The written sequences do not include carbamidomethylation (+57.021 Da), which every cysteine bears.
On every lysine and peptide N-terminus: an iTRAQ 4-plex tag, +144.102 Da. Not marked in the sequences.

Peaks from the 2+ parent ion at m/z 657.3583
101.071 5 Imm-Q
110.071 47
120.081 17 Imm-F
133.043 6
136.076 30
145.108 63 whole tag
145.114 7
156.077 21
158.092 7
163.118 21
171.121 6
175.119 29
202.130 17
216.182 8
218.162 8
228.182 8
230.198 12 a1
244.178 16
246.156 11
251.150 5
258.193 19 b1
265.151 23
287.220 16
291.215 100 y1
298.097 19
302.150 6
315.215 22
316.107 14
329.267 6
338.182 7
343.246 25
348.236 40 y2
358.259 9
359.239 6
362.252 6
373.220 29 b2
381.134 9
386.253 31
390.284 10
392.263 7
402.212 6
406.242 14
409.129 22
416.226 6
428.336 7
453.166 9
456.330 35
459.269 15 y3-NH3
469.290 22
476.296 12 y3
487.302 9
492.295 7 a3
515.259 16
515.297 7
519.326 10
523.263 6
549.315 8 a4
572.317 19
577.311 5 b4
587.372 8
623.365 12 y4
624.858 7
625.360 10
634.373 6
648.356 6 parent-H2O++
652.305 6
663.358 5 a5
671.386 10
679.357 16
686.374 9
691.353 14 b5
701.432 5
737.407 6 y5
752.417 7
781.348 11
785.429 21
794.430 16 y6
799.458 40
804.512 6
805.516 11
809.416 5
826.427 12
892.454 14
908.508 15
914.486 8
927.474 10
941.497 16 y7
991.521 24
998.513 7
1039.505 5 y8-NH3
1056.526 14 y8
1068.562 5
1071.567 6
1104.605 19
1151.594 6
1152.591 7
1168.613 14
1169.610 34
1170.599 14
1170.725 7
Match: LDFGNFQGK [0.99]
Elemental formula: C55[13C]6H92N14[15N]2O16
Precursor error: +0.1 ppm
Explained intensity: 29%
Protein match: Gamma-glutamylcyclotransferase (Ggct, Q9D7X8)
Location: 51-59
Residues whose order the peaks leave open: none

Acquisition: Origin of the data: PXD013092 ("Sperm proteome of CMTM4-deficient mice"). Sample species: Mus musculus. Recorded for this sample: material: sperm; itraq mix: Cmtm4 knockout and wild type. Digestion: trypsin. Measurements were performed with Q Exactive as the instrument.